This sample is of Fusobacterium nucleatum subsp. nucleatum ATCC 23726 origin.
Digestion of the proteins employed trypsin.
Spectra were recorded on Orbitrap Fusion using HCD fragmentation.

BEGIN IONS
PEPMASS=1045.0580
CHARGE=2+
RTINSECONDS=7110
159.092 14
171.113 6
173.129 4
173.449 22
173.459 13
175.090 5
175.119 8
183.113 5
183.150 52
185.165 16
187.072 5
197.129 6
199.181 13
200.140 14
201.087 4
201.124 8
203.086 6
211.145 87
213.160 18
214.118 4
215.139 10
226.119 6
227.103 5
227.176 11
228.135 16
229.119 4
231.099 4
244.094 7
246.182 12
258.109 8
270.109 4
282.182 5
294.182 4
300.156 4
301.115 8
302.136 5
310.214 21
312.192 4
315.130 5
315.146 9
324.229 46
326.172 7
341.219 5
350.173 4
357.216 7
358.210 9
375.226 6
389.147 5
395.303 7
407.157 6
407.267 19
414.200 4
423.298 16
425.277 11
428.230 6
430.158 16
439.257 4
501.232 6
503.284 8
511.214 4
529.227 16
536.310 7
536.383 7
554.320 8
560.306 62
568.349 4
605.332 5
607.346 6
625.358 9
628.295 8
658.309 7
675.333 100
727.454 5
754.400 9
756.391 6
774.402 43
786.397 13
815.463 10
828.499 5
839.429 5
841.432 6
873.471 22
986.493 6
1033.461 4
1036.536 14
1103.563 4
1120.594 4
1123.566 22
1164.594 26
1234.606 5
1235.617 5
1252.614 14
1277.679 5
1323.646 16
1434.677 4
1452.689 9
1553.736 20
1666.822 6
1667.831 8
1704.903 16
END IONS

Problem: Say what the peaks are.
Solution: 246.18 y2 | 375.23 y3 | 503.28 y4 | 560.31 y5 | 1252.61 y11 | 1323.65 y12 | 1452.69 y13 | 1553.74 y14 | 1666.82 y15 | 213.16 b2 | 310.21 b3 | 423.30 b4 | 536.38 b5 | 357.22 y3-H2O | 756.39 y7-NH3 | 1234.61 y11-H2O | 1434.68 y13-H2O | 185.17 a2 | 395.30 a4 | 1036.54 precursor-NH3++ | 302.14 TEA internal | 315.13 GQE internal | 324.23 LPL internal | 414.20 GQEV internal | 425.28 PLLT internal | 554.32 PLLTE internal | 625.36 PLLTEA internal | 1235.62 y11-H2O 13C | 1667.83 y15 13C

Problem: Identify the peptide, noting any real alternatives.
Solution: VLPLLTEAQSYTVNGQEVK (highly likely)

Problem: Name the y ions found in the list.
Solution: y2, y3, y4, y5, y11, y12, y13, y14 and y15.

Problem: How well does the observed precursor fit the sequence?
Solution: The deviation from the calculated m/z of 1045.0624 is -4.2 ppm.

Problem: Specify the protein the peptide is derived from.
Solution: Uncharacterized protein (DNF10_00705, A0A323TZS4), residues 30 to 48.